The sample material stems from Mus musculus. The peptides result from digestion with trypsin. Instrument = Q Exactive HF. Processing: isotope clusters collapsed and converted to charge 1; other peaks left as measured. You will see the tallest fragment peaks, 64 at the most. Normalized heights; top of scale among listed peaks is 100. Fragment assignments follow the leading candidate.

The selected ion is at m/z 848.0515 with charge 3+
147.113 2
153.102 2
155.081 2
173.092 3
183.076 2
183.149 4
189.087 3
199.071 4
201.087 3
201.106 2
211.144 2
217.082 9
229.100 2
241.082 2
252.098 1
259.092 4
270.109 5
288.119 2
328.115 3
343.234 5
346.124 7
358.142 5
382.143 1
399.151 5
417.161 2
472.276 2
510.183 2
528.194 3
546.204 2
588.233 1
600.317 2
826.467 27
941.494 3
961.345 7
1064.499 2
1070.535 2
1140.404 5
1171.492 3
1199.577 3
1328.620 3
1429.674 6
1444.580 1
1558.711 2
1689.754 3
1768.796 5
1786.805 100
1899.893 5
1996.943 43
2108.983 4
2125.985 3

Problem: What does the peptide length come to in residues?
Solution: A total of 22 residues.

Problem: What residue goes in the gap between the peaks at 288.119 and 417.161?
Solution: A residue mass of 129.043, that of glutamate (E), matches the observed gap of 129.042.

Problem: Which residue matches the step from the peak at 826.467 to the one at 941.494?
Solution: The gap equals 115.027 and corresponds to aspartate (D), which has a residue mass of 115.027.

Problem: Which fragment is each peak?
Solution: 1786.805 (y15), 1996.943 (y17), 826.467 (y7), 217.082 (int(SE)), 346.124 (int(SEE)), 1429.674 (y12), 1768.796 (y15-H2O), 1899.893 (y16), 270.109 (b3-H2O), 343.234 (y3), 399.151 (b4-H2O), 358.142 (int(PME)), 259.092 (int(EE)), 183.149 (int(PL-CO)), 199.071 (int(SE-H2O)), 941.494 (y8), 173.092 (a2), 1328.620 (y11), 328.115 (int(SEE-H2O)), 1199.577 (y10), 201.087 (b2), 528.194 (b5-H2O), 1689.754 (y14), 2125.985 (y18), 189.087 (int(SE-CO)), 211.144 (int(PL)), 201.106 (int(PM-CO)), 241.082 (int(EE-H2O)), 229.100 (int(PM)), 183.076 (b2-H2O), 1558.711 (y13), 546.204 (b5), 472.276 (y4), 288.119 (b3), 417.161 (b4), 1070.535 (y9), 147.113 (y1), 588.233 (int(PMETE))

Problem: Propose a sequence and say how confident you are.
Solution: EASEEPLPMETEEEDPKEEPVK
Chance of being right: 0.99
Close rivals: nothing close

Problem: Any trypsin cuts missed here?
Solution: 1, namely after K17.